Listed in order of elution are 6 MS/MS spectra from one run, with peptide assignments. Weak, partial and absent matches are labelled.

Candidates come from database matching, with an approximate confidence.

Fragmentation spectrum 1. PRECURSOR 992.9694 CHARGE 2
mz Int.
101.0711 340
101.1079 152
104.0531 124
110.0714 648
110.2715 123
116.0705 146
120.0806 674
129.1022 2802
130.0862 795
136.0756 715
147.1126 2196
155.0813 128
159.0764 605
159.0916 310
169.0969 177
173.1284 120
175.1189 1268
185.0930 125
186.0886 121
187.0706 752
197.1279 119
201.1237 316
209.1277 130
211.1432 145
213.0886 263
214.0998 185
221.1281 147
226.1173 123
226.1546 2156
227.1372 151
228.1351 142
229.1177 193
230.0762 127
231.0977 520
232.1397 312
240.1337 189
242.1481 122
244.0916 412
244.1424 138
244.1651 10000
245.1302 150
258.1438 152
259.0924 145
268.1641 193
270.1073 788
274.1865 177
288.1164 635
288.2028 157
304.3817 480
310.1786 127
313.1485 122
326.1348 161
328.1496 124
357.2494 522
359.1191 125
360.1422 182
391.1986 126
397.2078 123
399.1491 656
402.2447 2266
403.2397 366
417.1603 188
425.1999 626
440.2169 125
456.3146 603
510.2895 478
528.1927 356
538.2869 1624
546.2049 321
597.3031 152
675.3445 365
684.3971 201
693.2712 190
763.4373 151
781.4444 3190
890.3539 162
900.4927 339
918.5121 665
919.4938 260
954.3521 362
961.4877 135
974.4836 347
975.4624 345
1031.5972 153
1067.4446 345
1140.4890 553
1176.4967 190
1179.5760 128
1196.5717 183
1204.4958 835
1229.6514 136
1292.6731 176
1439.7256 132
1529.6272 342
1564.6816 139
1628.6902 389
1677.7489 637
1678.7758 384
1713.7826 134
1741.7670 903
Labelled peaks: {"y2": 244.1651, "y7": 781.4444, "y1-H2O": 129.1022, "y1": 147.1126, "y2-H2O": 226.1546, "internal PP(+15.99)DVI": 538.2869, "b15": 1741.7670, "b10": 1204.4958, "y1-NH3": 130.0862, "b3-H2O": 270.1073, "b2": 187.0706, "imm. F": 120.0806, "y8": 918.5121, "b4-H2O": 399.1491, "imm. H": 110.0714, "b3": 288.1164, "internal PP(+15.99)DV": 425.1999, "a2": 159.0764, "y4": 456.3146, "b10-CH4SO": 1140.4890, "y3": 357.2494, "internal TE": 231.0977, "b14": 1628.6902, "b8": 954.3521, "b5-H2O": 528.1927, "b9": 1067.4446, "b13": 1529.6272, "y8-H2O": 900.4927, "b5": 546.2049, "internal TE-H2O": 213.0886, "y6": 684.3971, "b6": 693.2712, "a10": 1176.4967, "b4": 417.1603, "internal TEE": 360.1422, "y11": 1292.6731, "b8-CH4SO": 890.3539, "internal PP(+15.99)D": 326.1348, "y9": 1031.5972, "imm. K": 101.1079, "y2-NH3": 227.1372, "y7-H2O": 763.4373, "internal EE": 259.0924, "internal IP": 211.1432, "b14-CH4SO": 1564.6816, "a15": 1713.7826, "y12": 1439.7256, "imm. M": 104.0531, "internal P(+15.99)DV": 328.1496}
Putative peptide: DATEEFNM(+15.99)IHPP(+15.99)DVIPK
Est. probability: 65%
Competing matches: DATEEFNM(+15.99)IHP(+15.99)PDVIPK (5%); something else (30%)
The peaks do not settle the modification site.

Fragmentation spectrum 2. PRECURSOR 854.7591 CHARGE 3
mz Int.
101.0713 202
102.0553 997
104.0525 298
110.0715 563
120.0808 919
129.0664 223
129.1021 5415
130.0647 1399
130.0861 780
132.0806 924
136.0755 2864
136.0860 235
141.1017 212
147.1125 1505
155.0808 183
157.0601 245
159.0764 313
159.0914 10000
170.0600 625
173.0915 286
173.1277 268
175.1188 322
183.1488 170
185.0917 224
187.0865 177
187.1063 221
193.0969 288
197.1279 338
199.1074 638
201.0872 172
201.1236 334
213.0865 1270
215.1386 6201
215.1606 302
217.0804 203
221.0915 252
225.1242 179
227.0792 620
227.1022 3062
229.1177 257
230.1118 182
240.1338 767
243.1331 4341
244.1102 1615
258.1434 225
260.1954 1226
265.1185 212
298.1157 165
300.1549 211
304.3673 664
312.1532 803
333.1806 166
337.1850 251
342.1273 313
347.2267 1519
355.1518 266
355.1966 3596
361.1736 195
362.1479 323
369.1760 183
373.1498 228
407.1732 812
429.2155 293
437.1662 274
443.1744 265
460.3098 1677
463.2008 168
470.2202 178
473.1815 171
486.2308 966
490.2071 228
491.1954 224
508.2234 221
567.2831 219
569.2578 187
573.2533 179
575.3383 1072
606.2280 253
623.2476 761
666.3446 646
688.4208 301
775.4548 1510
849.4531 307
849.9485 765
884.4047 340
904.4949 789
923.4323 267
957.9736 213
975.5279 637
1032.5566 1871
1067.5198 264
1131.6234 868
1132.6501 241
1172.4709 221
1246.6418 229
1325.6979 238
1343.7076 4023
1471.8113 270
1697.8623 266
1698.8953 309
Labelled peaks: {"imm. W": 159.0914, "a2": 215.1386, "y1-H2O": 129.1021, "b2": 243.1331, "internal PE": 227.1022, "imm. Y": 136.0755, "y10": 1032.5566, "y4": 460.3098, "y3": 347.2267, "y7": 775.4548, "y1": 147.1125, "internal DP": 213.0865, "y2": 260.1954, "y5": 575.3383, "imm. E": 102.0553, "b4": 486.2308, "y11": 1131.6234, "internal WGY": 407.1732, "y8": 904.4949, "y1-NH3": 130.0861, "internal PENP(+15.99)LV": 666.3446, "internal PE-CO": 199.1074, "y9": 975.5279, "internal SI": 201.1236, "internal DPE": 342.1273, "y16^2": 849.4531, "y6": 688.4208, "b3": 429.2155, "internal GY-CO": 193.0969, "internal AE-CO": 173.0915, "internal GYTD": 437.1662, "y14": 1471.8113, "internal SI-CO": 173.1277, "y16": 1697.8623, "internal TDPE": 443.1744, "y20^2": 1067.5198, "internal ID": 229.1177, "internal GY": 221.0915, "internal EWG": 373.1498, "internal DP-CO": 185.0917, "internal GA": 129.0664, "internal YT": 265.1185, "internal TD": 217.0804, "internal GA-CO": 101.0713, "b2-H2O": 225.1242, "internal ENP(+15.99)L": 470.2202, "internal AE": 201.0872}
Putative peptide: IEWGYTDPENP(+15.99)LVGAESIDLSLK
Est. probability: 50%
Competing matches: IEWGYTDP(+15.99)ENPLVGAESIDLSLK (20%); something else (30%)
The peaks do not settle the modification site.

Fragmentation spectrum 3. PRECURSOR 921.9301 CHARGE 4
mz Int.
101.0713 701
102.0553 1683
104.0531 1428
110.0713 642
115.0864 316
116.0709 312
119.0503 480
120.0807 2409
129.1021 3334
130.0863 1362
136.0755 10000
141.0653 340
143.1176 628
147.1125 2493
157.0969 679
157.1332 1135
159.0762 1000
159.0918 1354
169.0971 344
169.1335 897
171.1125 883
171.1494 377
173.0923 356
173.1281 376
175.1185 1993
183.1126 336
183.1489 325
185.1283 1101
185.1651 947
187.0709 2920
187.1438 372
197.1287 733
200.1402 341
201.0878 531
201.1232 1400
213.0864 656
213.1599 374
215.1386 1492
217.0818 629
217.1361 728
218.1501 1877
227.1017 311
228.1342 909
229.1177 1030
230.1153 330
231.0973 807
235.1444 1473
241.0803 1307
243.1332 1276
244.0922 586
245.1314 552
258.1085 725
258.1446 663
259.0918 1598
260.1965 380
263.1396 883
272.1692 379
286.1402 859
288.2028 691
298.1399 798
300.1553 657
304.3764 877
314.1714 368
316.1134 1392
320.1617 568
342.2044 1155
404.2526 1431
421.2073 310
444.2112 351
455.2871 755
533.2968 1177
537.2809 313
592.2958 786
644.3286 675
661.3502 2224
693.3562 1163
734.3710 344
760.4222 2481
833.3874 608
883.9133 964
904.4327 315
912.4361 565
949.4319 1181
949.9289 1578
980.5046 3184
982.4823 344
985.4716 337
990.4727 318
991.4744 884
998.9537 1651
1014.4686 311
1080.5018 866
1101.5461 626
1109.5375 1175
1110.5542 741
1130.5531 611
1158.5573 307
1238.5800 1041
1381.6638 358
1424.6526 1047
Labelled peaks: {"imm. Y": 136.0755, "y1-H2O": 129.1021, "y9": 980.5046, "internal GE": 187.0709, "y1": 147.1125, "y7": 760.4222, "y6": 661.3502, "y2": 218.1501, "imm. E": 102.0553, "b17^2": 998.9537, "internal EE": 259.0918, "y17-H2O^2": 949.9289, "internal EL-CO": 215.1386, "internal VY-CO": 235.1444, "y4": 404.2526, "imm. M": 104.0531, "y2-NH3": 201.1232, "internal GEE": 316.1134, "y1-NH3": 130.0863, "internal EE-H2O": 241.0803, "internal EL": 243.1332, "b16^2": 949.4319, "y5": 533.2968, "y10": 1109.5375, "y13": 1424.6526, "y11": 1238.5800, "internal GE-CO": 159.0762, "b15^2": 883.9133, "internal VQ": 228.1342, "internal LG": 171.1125, "internal VY": 263.1396, "b18^2": 1080.5018, "internal VGE": 286.1402, "internal EE-CO": 231.0973, "internal QE": 258.1085, "imm. Q": 101.0713, "internal VG": 157.0969, "y6-NH3": 644.3286, "y5-H2O^2": 258.1446, "internal ELG": 300.1553, "imm. H": 110.0713, "internal ES": 217.0818, "internal LG-CO": 143.1176, "internal EN": 244.0922, "internal YVG": 320.1617, "internal EA": 201.0878, "internal AEL": 314.1714, "internal EA-CO": 173.0923, "internal VQES": 444.2112, "b6": 734.3710, "y2-H2O": 200.1402, "internal QE-CO": 230.1153, "b8-H2O": 904.4327, "b3": 421.2073, "b20^2": 1158.5573}
Putative peptide: KYEAELGMTVTHYENMVYVGEEEGYVQESVAK at M+2
Est. probability: 99%
Residues whose order the peaks leave open: K1-E3, A4-L6, G7-N15, G24-Y25, S29-V30

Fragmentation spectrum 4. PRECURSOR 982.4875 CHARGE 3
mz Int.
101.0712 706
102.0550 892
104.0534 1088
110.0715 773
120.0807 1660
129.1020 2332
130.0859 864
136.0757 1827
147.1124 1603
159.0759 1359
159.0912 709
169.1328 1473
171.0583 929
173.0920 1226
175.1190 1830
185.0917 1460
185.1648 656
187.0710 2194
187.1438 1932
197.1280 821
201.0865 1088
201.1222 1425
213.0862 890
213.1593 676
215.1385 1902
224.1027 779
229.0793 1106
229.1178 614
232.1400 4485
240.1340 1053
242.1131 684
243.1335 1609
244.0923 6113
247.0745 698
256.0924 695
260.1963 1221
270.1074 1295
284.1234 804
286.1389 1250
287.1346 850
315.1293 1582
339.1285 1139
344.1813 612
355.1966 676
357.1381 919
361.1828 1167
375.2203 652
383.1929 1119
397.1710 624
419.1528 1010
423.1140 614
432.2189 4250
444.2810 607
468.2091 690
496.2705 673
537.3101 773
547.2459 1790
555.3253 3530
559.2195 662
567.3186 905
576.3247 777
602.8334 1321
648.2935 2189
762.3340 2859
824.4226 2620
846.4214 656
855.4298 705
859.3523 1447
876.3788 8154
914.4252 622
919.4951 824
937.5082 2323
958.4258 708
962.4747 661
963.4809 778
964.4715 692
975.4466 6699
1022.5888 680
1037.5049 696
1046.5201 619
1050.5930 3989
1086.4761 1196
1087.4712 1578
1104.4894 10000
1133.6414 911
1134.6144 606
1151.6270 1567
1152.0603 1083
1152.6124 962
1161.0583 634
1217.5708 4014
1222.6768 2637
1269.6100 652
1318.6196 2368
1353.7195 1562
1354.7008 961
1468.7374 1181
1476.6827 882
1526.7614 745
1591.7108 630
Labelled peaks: {"y10": 1104.4894, "y8": 876.3788, "y9": 975.4466, "y2": 232.1400, "y4": 432.2189, "y11": 1217.5708, "b10": 1050.5930, "b5": 555.3253, "y7": 762.3340, "b12": 1222.6768, "b8": 824.4226, "y12": 1318.6196, "b9": 937.5082, "b2": 187.0710, "y6": 648.2935, "internal IT-CO": 187.1438, "internal IT": 215.1385, "y1": 175.1190, "y5": 547.2459, "internal IE": 243.1335, "y10-NH3": 1087.4712, "b13": 1353.7195, "y8-NH3": 859.3523, "internal DI-CO": 201.1222, "a2": 159.0759, "b12-H2O^2": 602.8334, "internal PGD": 270.1074, "b3": 286.1389, "internal TA": 173.0920, "y10-H2O": 1086.4761, "b14": 1468.7374, "y3": 361.1828, "internal PGDI": 383.1929, "imm. M": 104.0534, "internal AE": 201.0865, "b11-H2O^2": 567.3186, "a1": 102.0550, "y14": 1476.6827, "b9-H2O": 919.4951, "internal IT-H2O": 197.1280, "b11^2": 576.3247, "b5-H2O": 537.3101, "y9-NH3": 958.4258, "b17-H2O^2": 855.4298, "internal MD": 247.0745, "internal VL": 213.1593, "internal VL-CO": 185.1648, "y15": 1591.7108, "internal DI": 229.1178, "internal TIE": 344.1813, "b11-NH3": 1134.6144}
Putative peptide: EGVLRPGDIITAMDGTTIEVNNTDAEGR at M+1
Est. probability: 99%
Residues whose order the peaks leave open: E1-G2, L4-R5, P6-D8, G15-T16

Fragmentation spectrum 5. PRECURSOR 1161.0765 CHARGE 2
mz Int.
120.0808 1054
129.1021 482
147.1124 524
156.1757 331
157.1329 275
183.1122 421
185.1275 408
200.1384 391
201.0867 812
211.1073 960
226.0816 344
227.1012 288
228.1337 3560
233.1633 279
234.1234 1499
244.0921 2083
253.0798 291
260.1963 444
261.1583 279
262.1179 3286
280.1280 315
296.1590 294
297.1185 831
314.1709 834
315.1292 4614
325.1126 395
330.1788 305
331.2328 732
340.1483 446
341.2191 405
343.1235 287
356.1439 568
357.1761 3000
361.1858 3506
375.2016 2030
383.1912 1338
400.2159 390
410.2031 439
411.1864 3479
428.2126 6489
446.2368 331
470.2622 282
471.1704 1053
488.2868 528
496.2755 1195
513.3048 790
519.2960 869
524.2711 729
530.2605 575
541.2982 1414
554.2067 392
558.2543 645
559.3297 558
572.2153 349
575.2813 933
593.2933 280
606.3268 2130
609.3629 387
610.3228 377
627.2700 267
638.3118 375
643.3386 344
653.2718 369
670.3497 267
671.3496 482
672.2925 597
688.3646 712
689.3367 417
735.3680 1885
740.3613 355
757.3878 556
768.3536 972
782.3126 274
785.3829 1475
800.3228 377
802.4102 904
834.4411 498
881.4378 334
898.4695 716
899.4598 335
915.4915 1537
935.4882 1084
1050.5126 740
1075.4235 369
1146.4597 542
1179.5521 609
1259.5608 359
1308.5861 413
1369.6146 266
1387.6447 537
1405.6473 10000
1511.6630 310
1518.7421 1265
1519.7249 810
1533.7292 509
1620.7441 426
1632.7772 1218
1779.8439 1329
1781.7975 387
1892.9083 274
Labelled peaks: {"y13": 1405.6473, "b4": 428.2126, "internal NEA": 315.1292, "b2": 228.1337, "b4-NH3": 411.1864, "internal FN": 262.1179, "b3": 357.1761, "y6": 606.3268, "internal NE": 244.0921, "internal IFN": 375.2016, "y7": 735.3680, "b8": 915.4915, "internal FN-CO": 234.1234, "b7-NH3": 785.3829, "b5": 541.2982, "y16": 1779.8439, "y14": 1518.7421, "y15": 1632.7772, "y9": 935.4882, "imm. F": 120.0808, "internal PEED": 471.1704, "b2-NH3": 211.1073, "b7": 802.4102, "y5": 519.2960, "internal EAI": 314.1709, "internal NEA-H2O": 297.1185, "internal EA": 201.0867, "a5": 513.3048, "y10": 1050.5126, "y3": 331.2328, "b5-NH3": 524.2711, "b8-NH3": 898.4695, "b6": 688.3646, "y11": 1179.5521, "internal PEE": 356.1439, "y13-H2O": 1387.6447, "internal IFNL": 488.2868, "y1": 147.1124, "y8": 834.4411, "b6-H2O isotope": 671.3496, "y1-H2O": 129.1021, "b3-NH3": 340.1483, "y2": 260.1963, "b4-H2O": 410.2031, "y12": 1308.5861, "internal AI": 185.1275, "a2": 200.1384, "a4": 400.2159, "internal PEEDT": 572.2153, "internal NE-H2O": 226.0816, "internal AIFN": 446.2368, "internal EAI-H2O": 296.1590, "internal PE": 227.1012, "internal IF": 261.1583, "internal IF-CO": 233.1633, "internal AI-CO": 157.1329, "b6-H2O": 670.3497}
Putative peptide: LNEAIFNLPEEDTVESGMALK at M+1
Est. probability: 99%
Residues whose order the peaks leave open: L1-N2, G17-M18

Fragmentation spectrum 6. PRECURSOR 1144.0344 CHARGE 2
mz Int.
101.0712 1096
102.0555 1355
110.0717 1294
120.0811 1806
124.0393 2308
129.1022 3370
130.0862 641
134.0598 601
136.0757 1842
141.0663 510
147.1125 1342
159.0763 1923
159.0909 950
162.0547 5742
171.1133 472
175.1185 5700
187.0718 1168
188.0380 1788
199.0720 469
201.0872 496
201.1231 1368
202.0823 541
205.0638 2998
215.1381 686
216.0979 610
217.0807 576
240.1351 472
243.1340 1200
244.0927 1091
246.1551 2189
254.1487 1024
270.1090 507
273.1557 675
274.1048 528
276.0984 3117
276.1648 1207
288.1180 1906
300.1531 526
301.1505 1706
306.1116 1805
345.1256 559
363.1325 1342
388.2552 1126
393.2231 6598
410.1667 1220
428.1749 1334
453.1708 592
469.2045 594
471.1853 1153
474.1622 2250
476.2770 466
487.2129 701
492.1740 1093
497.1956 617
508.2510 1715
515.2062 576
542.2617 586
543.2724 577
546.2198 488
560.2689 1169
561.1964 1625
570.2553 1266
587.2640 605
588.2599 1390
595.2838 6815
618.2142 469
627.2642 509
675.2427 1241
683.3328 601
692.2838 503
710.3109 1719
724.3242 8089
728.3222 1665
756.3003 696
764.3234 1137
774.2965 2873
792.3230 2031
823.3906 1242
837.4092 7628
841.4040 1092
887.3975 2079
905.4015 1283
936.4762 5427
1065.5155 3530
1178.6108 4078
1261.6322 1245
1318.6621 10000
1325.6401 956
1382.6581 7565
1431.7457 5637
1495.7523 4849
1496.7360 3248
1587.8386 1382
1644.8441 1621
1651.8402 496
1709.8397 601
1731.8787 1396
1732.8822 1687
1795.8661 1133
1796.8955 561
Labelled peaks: {"y12-CH4SO": 1318.6621, "y6": 724.3242, "y7": 837.4092, "y12": 1382.6581, "y5": 595.2838, "y3": 393.2231, "y1": 175.1185, "y13-CH4SO": 1431.7457, "y8": 936.4762, "y13": 1495.7523, "y10": 1178.6108, "y9": 1065.5155, "y2": 246.1551, "internal TGE": 288.1180, "imm. F": 120.0811, "y4": 508.2510, "y15-CH4SO": 1587.8386, "imm. E": 102.0555, "y11-CH4SO": 1261.6322, "y11": 1325.6401, "internal ASG": 216.0979, "internal TGE-H2O": 270.1090, "y15": 1651.8402}
Putative peptide: GMTGEASGVIGM(+15.99)LEVIESDFAR at M+2
Est. probability: 55%
Competing matches: GM(+15.99)TGEASGVIGMLEVIESDFAR at M+2 (35%)
The peaks do not settle the modification site.

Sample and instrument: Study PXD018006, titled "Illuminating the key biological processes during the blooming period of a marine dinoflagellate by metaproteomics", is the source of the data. Species: Prorocentrum donghaiense. The sample: material: cells (field phytoplankton); setting: coastal sea, dinoflagellate bloom area; extract: tryptic peptides, high-pH reversed-phase fraction. Cleaved with trypsin. Recorded with HCD fragmentation (instrument: Q Exactive HF).